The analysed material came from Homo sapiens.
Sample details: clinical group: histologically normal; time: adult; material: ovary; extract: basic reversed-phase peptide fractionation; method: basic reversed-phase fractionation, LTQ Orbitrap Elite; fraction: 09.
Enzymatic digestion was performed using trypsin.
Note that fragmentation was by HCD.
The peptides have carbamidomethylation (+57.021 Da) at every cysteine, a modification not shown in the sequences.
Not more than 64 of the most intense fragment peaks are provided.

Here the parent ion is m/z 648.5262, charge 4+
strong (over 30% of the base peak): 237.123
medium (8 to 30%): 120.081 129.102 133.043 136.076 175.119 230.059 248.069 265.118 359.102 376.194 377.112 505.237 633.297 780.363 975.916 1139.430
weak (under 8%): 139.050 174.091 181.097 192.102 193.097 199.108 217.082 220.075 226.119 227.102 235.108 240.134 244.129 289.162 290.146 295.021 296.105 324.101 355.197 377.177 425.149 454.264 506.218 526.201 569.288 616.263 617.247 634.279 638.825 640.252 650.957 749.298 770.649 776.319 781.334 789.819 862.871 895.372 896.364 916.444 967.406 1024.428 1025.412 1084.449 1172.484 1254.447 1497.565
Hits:
1. TYCSEPEKVDKDNEDFQESN[Deamidated]R, probability 60%
2. TYCSEPEKVDKDNEDFQ[Deamidated]ESNR, probability 20%
3. TYCSEPEKVDKDN[Deamidated]EDFQESNR, probability 15%
Matched peaks, taking the likeliest candidate: a2 = 237.123 | imm. Y = 136.076 | internal CSE-H2O = 359.102 | y1 = 175.119 | imm. C(cam) = 133.043 | imm. F = 120.081 | internal CSE = 377.112 | b2 = 265.118 | internal CS = 248.069 | internal CS-H2O = 230.059 | internal CS-CO = 220.075 | internal EP = 227.102 | y19+++ = 776.319 | y5 = 634.279 | internal PEK = 355.197 | internal EP-CO = 199.108 | y2 = 290.146 | y5-H2O = 616.263 | y4 = 506.218 | internal YC = 324.101 | y7 = 896.364 | y3 = 377.177 | y6 = 781.334 | y5-NH3 = 617.247 | y8 = 1025.412 | y16-NH3++ = 967.406 | y16+++ = 650.957 | internal PEKVD = 569.288 | internal YC-CO = 296.105 | internal SE = 217.082 | internal DK = 244.129 | y12++ = 749.298 | internal PEKV = 454.264 | b3 = 425.149